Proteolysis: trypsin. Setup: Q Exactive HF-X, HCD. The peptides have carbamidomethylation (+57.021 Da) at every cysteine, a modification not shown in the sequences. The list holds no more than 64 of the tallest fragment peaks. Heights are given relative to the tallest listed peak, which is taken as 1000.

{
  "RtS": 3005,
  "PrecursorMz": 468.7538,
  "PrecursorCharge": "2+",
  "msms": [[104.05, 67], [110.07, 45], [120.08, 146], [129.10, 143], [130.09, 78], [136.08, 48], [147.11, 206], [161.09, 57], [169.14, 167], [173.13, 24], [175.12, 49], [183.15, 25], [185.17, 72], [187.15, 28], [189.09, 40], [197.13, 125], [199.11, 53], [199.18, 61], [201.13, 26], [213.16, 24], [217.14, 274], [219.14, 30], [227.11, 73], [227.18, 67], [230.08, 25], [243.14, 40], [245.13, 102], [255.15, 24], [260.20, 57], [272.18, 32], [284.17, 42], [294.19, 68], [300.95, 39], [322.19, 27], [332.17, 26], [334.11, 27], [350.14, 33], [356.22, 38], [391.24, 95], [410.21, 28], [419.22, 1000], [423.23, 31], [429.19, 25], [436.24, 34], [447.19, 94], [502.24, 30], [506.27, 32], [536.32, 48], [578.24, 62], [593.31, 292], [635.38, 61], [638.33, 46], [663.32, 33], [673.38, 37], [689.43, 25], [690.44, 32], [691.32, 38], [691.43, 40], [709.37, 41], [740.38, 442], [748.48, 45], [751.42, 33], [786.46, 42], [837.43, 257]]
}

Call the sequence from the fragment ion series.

Precursor (2+) at m/z 468.7538: neutral mass 935.493 Da.

Starting from water plus a proton (19.018), the y series reads from the C-terminus:
y1 147.11: +128.09 = K
y2 260.20: +113.09 = L/I
y3 391.24: +131.04 = M
y4 506.27: +115.03 = D
y5 593.31: +87.04 = S
y6 740.38: +147.07 = F
y7 837.43: +97.05 = P
Beyond the last y ion, up to the whole peptide (MH+): 99.07 = V

Calculated mass 935.479 Da; matched peptide VPFSDMLK. The steps do not tell L from I, so the letters chosen there are not shown by the ladders.

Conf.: 99%
What each peak is:
* 147.11 = y1+
* 260.20 = y2+
* 391.24 = y3+
* 506.27 = y4+
* 593.31 = y5+
* 740.38 = y6+
* 837.43 = y7+
* 419.22 = y7++
* 197.13 = b2+
* 129.10 = y1-H2O+
* 130.09 = y1-NH3+
* 410.21 = y7-H2O++
* 169.14 = a2+
* 217.14 = internal PF-CO
* 245.13 = internal PF
* 332.17 = internal PFS
* 334.11 = internal SDM
* 350.14 = internal FSD
* 447.19 = internal PFSD
* 578.24 = internal PFSDM
* 691.32 = internal PFSDML
* 104.05 = Imm-M
* 120.08 = Imm-F